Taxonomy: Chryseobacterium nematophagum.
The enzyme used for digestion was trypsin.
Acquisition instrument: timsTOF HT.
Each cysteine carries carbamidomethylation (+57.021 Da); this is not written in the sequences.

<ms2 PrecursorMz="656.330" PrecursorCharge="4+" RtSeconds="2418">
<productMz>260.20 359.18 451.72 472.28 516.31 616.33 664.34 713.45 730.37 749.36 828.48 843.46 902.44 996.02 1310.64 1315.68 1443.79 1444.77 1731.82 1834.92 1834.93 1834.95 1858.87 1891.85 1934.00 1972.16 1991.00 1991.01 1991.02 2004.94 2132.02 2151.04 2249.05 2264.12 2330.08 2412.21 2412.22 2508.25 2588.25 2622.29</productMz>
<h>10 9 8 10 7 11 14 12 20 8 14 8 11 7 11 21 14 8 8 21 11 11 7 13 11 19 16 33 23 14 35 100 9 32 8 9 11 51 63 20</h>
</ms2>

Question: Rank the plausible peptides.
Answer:
- NPFICGVDEFKTQDKLNGSPDLK (confidence 0.99)

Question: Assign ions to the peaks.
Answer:
260.20: y(2)
472.28: y(4)
616.33: y(6)
730.37: y(7)
843.46: y(8)
1315.68: y(12)
1443.79: y(13)
1834.92: y(16)
1934.00: y(17)
1991.01: y(18)
996.02: y(18) 2+
664.34: y(18) 3+
2264.12: y(20)
2508.25: y(22)
359.18: b(3)
2151.04: b(19)
2622.29: precursor

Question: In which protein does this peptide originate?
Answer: T9SS C-terminal target domain-containing protein (D1632_11810, A0A3M7L6U2), residues 185 to 207 (other genes whose proteins hold it: 1).